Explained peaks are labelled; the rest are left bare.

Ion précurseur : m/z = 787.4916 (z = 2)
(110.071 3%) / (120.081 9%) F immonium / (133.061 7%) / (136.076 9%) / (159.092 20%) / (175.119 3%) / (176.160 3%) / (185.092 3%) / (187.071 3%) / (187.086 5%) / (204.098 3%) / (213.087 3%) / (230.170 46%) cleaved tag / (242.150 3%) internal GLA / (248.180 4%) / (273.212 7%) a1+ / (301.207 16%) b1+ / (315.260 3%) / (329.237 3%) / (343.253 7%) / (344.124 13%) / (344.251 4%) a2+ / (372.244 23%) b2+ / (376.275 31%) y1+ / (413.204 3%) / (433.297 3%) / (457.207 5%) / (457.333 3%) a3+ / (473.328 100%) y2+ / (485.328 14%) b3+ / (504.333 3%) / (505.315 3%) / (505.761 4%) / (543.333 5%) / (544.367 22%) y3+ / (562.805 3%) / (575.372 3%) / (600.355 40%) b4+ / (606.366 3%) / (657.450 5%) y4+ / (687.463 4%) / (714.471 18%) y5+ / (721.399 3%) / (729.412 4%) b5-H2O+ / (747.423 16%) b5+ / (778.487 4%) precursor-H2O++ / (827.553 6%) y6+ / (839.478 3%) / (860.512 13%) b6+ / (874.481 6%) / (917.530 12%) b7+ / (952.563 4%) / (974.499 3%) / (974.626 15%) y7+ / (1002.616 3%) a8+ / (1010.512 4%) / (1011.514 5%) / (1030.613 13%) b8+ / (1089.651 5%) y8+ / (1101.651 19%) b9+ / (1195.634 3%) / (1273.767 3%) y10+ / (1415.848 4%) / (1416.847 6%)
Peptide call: [+229.1629]-AAIN[+0.9840]FLGLAPK[+229.1629] (0.99)
Modified residues: a TMT 6/10/11-plex tag on the N-terminus, deamidation on N4 and a TMT 6/10/11-plex tag on K11; Monoisotopic mass: 1572.9645 Da; Error: +2.6 ppm; Explained intensity: 73%; Cleavages seen: 10 of 10; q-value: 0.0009; Protein: Transcription termination/antitermination protein NusA (nusA, A0A6P1ZGN3); Location: 402-412; Protein's organism: Oceanidesulfovibrio marinus; Precursor neutral mass: 1572.969 Da; Order not shown by the fragments: none

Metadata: The sample analysed here came from Oceanidesulfovibrio marinus. The proteins had been digested by trypsin. For these measurements the instrument was Q Exactive Plus and fragmentation was done by HCD.